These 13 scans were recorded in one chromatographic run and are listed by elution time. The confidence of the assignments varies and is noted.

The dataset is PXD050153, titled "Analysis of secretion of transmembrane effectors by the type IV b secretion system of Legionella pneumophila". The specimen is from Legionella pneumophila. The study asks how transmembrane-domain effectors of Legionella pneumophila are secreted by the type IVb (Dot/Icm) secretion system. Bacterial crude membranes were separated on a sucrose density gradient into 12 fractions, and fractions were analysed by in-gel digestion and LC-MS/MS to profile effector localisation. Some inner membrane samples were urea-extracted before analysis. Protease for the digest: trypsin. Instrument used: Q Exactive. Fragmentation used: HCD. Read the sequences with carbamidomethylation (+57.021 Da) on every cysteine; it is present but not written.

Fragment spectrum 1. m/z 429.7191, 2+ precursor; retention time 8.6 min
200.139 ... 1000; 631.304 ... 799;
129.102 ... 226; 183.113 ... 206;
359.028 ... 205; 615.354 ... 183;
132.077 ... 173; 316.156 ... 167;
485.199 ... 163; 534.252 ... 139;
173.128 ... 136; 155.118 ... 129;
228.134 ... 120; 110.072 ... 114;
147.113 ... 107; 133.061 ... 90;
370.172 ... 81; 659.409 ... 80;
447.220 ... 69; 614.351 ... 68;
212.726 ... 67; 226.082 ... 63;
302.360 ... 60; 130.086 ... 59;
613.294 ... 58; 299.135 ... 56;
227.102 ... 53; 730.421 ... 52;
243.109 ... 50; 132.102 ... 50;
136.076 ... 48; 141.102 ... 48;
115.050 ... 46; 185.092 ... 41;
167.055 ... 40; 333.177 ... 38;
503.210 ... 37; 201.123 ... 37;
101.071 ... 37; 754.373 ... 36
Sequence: NLPSNADK 99%
Ion assignments: y1-H2O at 129.102 | y1-NH3 at 130.086 | y1 at 147.113 | PS internal at 185.092 | a2 at 200.139 | b2 at 228.134 | PSN internal at 299.135 | y6^2 at 316.156 | y3 at 333.177 | PSNA internal at 370.172 | y4 at 447.220 | PSNAD internal at 485.199 | y5 at 534.252 | y6-H2O at 613.294 | y6 at 631.304

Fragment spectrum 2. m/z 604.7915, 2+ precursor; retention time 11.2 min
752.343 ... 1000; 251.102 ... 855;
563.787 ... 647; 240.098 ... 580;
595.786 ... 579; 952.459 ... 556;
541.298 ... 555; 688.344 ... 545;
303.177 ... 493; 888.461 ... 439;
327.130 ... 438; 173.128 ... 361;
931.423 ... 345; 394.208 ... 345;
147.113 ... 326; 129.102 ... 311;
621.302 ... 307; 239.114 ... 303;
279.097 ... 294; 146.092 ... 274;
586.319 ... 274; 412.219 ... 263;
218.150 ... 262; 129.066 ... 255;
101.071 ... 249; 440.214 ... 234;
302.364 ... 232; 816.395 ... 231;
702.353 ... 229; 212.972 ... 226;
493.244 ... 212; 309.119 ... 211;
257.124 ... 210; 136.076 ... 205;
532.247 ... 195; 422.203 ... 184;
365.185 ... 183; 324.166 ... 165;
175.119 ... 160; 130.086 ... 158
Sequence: QQSIMQQM(ox)AK 99%
Ion assignments: a1 at 101.071 | y1-H2O at 129.102 | y1-NH3 at 130.086 | y1 at 147.113 | y2 at 218.150 | b2-H2O at 239.114 | b2-NH3 at 240.098 | b2 at 257.124 | b3-NH3 at 327.130 | y3 at 365.185 | b4-NH3 at 440.214 | y4 at 493.244 | y9-NH3^2 at 532.247 | prec-H2O^2 at 595.786 | y5 at 621.302 | y6-CH4SO at 688.344 | y6 at 752.343 | y8-CH4SO at 888.461 | y8 at 952.459

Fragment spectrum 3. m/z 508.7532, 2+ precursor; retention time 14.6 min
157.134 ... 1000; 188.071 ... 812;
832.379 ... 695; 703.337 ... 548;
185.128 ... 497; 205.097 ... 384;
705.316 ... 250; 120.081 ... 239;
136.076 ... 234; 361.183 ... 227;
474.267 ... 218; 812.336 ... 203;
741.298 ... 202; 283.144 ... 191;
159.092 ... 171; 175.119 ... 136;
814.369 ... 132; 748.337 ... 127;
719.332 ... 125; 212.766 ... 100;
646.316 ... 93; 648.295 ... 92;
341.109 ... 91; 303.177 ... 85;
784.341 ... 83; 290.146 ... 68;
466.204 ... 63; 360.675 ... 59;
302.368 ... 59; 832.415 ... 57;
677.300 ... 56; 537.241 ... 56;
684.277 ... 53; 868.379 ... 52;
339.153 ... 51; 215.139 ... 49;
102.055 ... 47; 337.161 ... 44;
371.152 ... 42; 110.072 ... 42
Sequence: ALEGGDLGER 99%
Ion assignments: imm E at 102.055 | a2 at 157.134 | y1 at 175.119 | b2 at 185.128 | y3 at 361.183 | y4 at 474.267 | y6 at 646.316 | y7 at 703.337 | y8-H2O at 814.369 | y8 at 832.379

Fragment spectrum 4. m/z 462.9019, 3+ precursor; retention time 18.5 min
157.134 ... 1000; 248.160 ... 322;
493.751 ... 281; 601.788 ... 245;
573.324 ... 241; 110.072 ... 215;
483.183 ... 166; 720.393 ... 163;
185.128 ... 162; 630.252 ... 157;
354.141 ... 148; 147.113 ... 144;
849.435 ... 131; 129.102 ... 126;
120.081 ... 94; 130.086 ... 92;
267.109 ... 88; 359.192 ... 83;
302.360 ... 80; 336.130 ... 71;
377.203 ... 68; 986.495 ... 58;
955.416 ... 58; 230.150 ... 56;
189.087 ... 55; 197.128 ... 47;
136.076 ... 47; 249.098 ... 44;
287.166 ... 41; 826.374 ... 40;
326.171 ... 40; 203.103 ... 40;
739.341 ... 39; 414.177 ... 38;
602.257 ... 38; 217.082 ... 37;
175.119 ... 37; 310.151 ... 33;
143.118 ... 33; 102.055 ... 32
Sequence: AISEHEFPVETK 99%
Ion assignments: imm E at 102.055 | imm H at 110.072 | imm F at 120.081 | y1-H2O at 129.102 | y1-NH3 at 130.086 | y1 at 147.113 | a2 at 157.134 | b2 at 185.128 | SE-CO internal at 189.087 | PV internal at 197.128 | SE internal at 217.082 | y2-H2O at 230.150 | y2 at 248.160 | EH-H2O internal at 249.098 | EH internal at 267.109 | y5^2 at 287.166 | PVE internal at 326.171 | SEH-H2O internal at 336.130 | SEH internal at 354.141 | y3-H2O at 359.192 | y3 at 377.203 | HEF internal at 414.177 | SEHE internal at 483.183 | y8^2 at 493.751 | y5 at 573.324 | y10^2 at 601.788 | y6 at 720.393 | y7 at 849.435 | y8 at 986.495

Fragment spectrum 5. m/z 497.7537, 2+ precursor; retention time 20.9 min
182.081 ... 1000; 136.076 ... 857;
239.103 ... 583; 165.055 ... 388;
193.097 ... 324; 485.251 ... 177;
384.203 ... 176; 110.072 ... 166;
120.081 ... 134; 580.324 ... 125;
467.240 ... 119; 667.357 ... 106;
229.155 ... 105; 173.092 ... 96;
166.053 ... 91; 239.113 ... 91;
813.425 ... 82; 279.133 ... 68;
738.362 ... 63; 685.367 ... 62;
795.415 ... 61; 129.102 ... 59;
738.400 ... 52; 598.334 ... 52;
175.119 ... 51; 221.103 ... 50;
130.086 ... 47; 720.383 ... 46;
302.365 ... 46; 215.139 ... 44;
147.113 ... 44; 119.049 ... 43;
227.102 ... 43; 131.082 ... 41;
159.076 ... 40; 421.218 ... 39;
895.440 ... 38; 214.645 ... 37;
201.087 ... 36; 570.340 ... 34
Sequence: FVHTISAGY 99%
Ion assignments: imm H at 110.072 | imm F at 120.081 | SA-CO internal at 131.082 | imm Y at 136.076 | SA internal at 159.076 | y1 at 182.081 | TI internal at 215.139 | HT-H2O internal at 221.103 | y2 at 239.103 | HT internal at 239.113 | b3 at 384.203 | b4-H2O at 467.240 | b4 at 485.251 | a5 at 570.340 | b5-H2O at 580.324 | b5 at 598.334 | b6-H2O at 667.357 | b6 at 685.367 | b7-H2O at 738.400 | b8-H2O at 795.415 | b8 at 813.425

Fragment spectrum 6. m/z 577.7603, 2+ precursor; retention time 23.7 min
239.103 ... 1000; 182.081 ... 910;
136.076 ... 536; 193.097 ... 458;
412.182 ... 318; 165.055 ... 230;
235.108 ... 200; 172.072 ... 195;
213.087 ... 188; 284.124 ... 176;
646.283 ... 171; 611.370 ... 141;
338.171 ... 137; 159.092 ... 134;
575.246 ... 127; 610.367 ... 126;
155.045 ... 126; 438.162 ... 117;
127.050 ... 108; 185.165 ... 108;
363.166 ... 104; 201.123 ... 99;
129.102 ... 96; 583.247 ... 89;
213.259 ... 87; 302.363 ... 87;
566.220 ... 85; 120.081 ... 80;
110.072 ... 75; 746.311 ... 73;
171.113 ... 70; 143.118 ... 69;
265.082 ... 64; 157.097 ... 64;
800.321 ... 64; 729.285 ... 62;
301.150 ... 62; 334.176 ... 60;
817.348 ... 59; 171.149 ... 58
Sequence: GNPDAQYAVGY 99%
Ion assignments: VG-CO internal at 129.102 | imm Y at 136.076 | AV-CO internal at 143.118 | b2-NH3 at 155.045 | VG internal at 157.097 | AV internal at 171.113 | b2 at 172.072 | y1 at 182.081 | PD internal at 213.087 | YA internal at 235.108 | y2 at 239.103 | PDA internal at 284.124 | YAV internal at 334.176 | y3 at 338.171 | AQY internal at 363.166 | PDAQ internal at 412.182 | b5-NH3 at 438.162 | b6-NH3 at 566.220 | PDAQY internal at 575.246 | b6 at 583.247 | PDAQYA internal at 646.283 | b7-NH3 at 729.285 | b7 at 746.311 | b8-NH3 at 800.321 | b8 at 817.348

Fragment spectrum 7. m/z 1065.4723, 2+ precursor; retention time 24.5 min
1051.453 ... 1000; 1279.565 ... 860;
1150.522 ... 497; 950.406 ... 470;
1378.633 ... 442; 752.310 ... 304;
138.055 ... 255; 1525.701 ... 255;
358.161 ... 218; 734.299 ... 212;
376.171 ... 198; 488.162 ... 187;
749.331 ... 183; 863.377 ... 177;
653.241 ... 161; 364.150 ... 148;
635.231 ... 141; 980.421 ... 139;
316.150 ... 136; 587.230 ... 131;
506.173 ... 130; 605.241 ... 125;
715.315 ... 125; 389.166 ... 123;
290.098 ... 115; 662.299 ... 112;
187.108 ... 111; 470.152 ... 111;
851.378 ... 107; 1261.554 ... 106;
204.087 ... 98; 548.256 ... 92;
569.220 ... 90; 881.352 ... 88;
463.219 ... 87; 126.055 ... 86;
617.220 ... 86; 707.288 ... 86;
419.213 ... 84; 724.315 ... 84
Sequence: VSSDSEFVEVTSNSNEE(me)EK 45%; else VSSDSEFVEVTSNSNEEE(me)K 45%
Ion assignments, assuming the first: b2 at 187.108 | SSD internal at 290.098 | SEF internal at 364.150 | b4 at 389.166 | y3 at 419.213 | SEFV internal at 463.219 | y4 at 548.256 | b6-H2O at 587.230 | b6 at 605.241 | y5 at 662.299 | a7 at 724.315 | b7-H2O at 734.299 | y6 at 749.331 | b7 at 752.310 | b8 at 851.378 | y7 at 863.377 | y8 at 950.406 | b9 at 980.421 | y9 at 1051.453 | y10 at 1150.522 | y11-H2O at 1261.554 | y11 at 1279.565 | y12 at 1378.633 | y13 at 1525.701

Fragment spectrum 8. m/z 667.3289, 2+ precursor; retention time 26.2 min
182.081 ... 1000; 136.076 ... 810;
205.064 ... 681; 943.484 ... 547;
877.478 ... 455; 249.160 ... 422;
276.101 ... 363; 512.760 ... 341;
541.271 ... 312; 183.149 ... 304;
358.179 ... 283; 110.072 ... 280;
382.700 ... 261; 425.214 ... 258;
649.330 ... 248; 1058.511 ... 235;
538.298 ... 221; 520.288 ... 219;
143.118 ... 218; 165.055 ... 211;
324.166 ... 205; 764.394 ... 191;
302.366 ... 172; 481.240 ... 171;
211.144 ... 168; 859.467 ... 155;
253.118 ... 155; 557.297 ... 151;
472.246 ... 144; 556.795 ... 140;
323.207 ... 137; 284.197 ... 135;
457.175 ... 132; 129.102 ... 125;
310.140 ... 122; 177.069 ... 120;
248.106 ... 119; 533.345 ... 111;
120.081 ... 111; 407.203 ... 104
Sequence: SVHTLEPIM(ox)GAY 99%
Ion assignments: imm H at 110.072 | imm Y at 136.076 | M(ox)G-CO internal at 177.069 | y1 at 182.081 | PI-CO internal at 183.149 | M(ox)G internal at 205.064 | PI internal at 211.144 | y2 at 253.118 | M(ox)GA internal at 276.101 | y3 at 310.140 | b3 at 324.166 | PIM(ox) internal at 358.179 | b7^2 at 382.700 | b4-H2O at 407.203 | b4 at 425.214 | y4 at 457.175 | HTLE internal at 481.240 | b9^2 at 512.760 | b5-H2O at 520.288 | b5 at 538.298 | b10^2 at 541.271 | b6-H2O at 649.330 | b7 at 764.394 | b8-H2O at 859.467 | b8 at 877.478

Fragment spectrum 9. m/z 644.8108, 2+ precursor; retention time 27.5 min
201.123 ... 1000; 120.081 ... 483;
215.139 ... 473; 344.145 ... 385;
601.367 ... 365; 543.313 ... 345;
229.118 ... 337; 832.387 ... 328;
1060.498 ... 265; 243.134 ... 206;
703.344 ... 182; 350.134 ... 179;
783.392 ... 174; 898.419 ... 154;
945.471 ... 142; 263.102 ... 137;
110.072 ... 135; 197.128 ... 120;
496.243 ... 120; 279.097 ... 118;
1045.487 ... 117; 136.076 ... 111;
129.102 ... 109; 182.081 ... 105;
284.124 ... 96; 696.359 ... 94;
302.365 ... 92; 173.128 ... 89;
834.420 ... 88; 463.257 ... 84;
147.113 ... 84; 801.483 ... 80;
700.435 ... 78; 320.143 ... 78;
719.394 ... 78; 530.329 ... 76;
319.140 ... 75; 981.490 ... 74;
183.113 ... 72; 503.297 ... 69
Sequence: ELFDSSLTM(ox)TK picked at isotope +1 99%
Ion assignments: imm F at 120.081 | y1-H2O at 129.102 | y1 at 147.113 | a2 at 215.139 | b2 at 243.134 | FDS internal at 350.134 | y4 at 496.243 | y6 at 696.359 | y7-CH4SO at 719.394 | y7 at 783.392 | y8-CH4SO at 834.420 | y8 at 898.419 | y9-CH4SO at 981.490 | y9 at 1045.487

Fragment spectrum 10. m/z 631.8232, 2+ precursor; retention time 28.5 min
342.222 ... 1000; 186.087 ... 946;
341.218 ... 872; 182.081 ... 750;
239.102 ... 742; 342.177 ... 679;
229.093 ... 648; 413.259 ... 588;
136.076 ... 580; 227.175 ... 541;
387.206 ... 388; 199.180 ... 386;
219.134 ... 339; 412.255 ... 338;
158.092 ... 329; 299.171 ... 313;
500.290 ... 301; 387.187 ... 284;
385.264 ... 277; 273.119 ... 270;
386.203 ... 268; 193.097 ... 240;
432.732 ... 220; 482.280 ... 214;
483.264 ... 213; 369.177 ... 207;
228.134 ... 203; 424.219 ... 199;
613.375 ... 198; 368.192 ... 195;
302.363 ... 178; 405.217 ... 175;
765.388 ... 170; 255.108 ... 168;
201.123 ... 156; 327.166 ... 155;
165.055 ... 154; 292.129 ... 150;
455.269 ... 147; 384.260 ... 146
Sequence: NNIVSGPTVAAGY 75%; else something unlisted 25%
Ion assignments: imm Y at 136.076 | y1 at 182.081 | b2 at 229.093 | y2 at 239.102 | y3-H2O at 292.129 | VAAG internal at 299.171 | b3 at 342.177 | b4-NH3 at 424.219 | b8-H2O at 765.388

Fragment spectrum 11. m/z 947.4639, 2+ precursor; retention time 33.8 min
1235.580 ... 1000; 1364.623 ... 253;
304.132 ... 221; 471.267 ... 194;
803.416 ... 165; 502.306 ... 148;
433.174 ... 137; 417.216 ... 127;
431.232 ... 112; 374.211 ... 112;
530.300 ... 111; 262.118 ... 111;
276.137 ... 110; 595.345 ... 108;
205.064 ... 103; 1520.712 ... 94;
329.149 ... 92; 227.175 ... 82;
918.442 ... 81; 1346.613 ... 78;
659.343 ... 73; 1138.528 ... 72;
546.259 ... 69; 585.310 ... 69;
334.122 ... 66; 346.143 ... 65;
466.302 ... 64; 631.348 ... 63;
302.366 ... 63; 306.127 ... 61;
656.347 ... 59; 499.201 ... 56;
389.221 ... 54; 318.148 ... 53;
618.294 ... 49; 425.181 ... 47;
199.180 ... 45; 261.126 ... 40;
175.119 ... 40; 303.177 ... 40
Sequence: LLM(ox)GVEPGYDFANPAGAR 99%
Ion assignments: y1 at 175.119 | a2 at 199.180 | M(ox)G internal at 205.064 | b2 at 227.175 | LM(ox) internal at 261.126 | y3 at 303.177 | M(ox)GV internal at 304.132 | LM(ox)G internal at 318.148 | b3 at 374.211 | LM(ox)GV internal at 417.216 | b4 at 431.232 | M(ox)GVE internal at 433.174 | b5-CH4SO at 466.302 | y5 at 471.267 | a5 at 502.306 | b5 at 530.300 | y6 at 585.310 | b6-CH4SO at 595.345 | y12^2 at 618.294 | a6 at 631.348 | y7 at 656.347 | b6 at 659.343 | y8 at 803.416 | y9 at 918.442 | y11 at 1138.528 | y12 at 1235.580 | y13-H2O at 1346.613 | y13 at 1364.623 | b14 at 1520.712

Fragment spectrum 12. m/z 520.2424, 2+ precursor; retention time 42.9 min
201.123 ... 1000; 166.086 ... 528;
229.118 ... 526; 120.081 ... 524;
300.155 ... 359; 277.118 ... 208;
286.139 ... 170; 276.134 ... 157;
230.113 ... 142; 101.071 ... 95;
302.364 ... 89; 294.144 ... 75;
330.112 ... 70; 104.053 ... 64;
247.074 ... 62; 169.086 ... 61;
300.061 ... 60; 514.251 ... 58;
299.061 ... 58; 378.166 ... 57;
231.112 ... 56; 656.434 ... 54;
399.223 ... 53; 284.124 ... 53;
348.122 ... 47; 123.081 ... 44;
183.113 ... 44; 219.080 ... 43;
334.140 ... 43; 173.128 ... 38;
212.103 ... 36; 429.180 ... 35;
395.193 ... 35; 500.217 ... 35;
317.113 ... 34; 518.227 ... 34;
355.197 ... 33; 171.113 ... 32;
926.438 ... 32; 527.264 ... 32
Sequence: DLAVDMTQF 99%
Ion assignments: imm Q at 101.071 | imm M at 104.053 | imm F at 120.081 | y1 at 166.086 | AV internal at 171.113 | a2 at 201.123 | TQ-H2O internal at 212.103 | DM-CO internal at 219.080 | b2 at 229.118 | TQ internal at 230.113 | DM internal at 247.074 | y2-H2O at 276.134 | y2-NH3 at 277.118 | AVD internal at 286.139 | y2 at 294.144 | b3 at 300.155 | DMT-H2O internal at 330.112 | DMT internal at 348.122 | y3-NH3 at 378.166 | y3 at 395.193 | b4 at 399.223 | b5 at 514.251

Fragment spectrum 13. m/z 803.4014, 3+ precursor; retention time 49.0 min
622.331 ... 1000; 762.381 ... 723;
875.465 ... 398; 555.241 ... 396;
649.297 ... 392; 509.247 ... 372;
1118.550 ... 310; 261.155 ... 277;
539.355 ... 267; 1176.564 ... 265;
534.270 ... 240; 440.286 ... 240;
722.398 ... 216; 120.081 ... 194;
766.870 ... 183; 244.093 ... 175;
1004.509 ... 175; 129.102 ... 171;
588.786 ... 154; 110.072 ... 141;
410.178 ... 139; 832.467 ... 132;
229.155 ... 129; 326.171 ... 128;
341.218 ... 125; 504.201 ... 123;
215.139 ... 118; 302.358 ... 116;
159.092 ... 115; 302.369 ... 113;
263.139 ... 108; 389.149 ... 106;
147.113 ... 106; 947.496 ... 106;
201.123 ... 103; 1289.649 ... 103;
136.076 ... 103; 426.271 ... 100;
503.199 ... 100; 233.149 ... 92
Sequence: NSAHVLPLDNDLNEIIDCINK picked at isotope +1 99%
Ion assignments: imm H at 110.072 | y1-H2O at 129.102 | y1 at 147.113 | NE internal at 244.093 | y2 at 261.155 | PLD internal at 326.171 | IDC internal at 389.149 | b4 at 410.178 | b5 at 509.247 | y4 at 534.270 | PLDND internal at 555.241 | b11^2 at 588.786 | b6 at 622.331 | y5 at 649.297 | y6 at 762.381 | b14^2 at 766.870 | b8 at 832.467 | y7 at 875.465 | b9 at 947.496 | y8 at 1004.509 | y9 at 1118.550 | b11 at 1176.564 | b12 at 1289.649